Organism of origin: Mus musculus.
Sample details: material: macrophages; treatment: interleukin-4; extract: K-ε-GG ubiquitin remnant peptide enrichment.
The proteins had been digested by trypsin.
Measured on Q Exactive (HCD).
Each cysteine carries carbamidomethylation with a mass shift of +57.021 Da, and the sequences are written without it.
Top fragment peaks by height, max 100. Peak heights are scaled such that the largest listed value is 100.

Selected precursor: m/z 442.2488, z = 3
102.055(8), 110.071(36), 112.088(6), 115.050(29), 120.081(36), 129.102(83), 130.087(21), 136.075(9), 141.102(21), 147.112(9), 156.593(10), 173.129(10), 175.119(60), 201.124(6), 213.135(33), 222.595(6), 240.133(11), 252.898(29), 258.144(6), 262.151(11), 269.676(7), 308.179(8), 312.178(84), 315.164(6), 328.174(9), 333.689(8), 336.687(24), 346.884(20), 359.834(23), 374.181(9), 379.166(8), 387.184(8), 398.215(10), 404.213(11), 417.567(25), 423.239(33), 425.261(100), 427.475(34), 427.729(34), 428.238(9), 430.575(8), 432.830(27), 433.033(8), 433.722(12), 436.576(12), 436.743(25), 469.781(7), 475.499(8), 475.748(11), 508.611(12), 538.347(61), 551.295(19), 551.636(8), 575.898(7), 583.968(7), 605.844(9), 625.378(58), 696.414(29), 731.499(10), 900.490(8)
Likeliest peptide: KEEK[+114.0429]ASLLHR
Posterior probability: 0.99
Alternatives: none close
Elemental formula: C56H97N19O18
Error: -1.0 ppm
Intensity explained: 45%
Backbone bonds with an ion: 8 of 9
Protein match: Ubiquitin-protein ligase E3C (Ube3c, Q80U95)
Position in protein: 22-31
Taxon: Mus musculus
Measured neutral mass: 1323.725 Da
Order not shown by the fragments: K1-E2
Assigned peaks: 102.06 (immonium E) | 110.07 (immonium H) | 112.09 (immonium R-NH3) | 156.59 (y2++) | 173.13 (int SL-CO) | 175.12 (y1) | 201.12 (int SL) | 213.14 (y3++) | 240.13 (b2-H2O) | 258.14 (b2) | 269.68 (y4++) | 312.18 (y2) | 315.16 (b4++) | 387.18 (b3) | 425.26 (y3) | 436.58 (p-NH3+++) | 469.78 (y7++) | 538.35 (y4) | 625.38 (y5) | 696.41 (y6)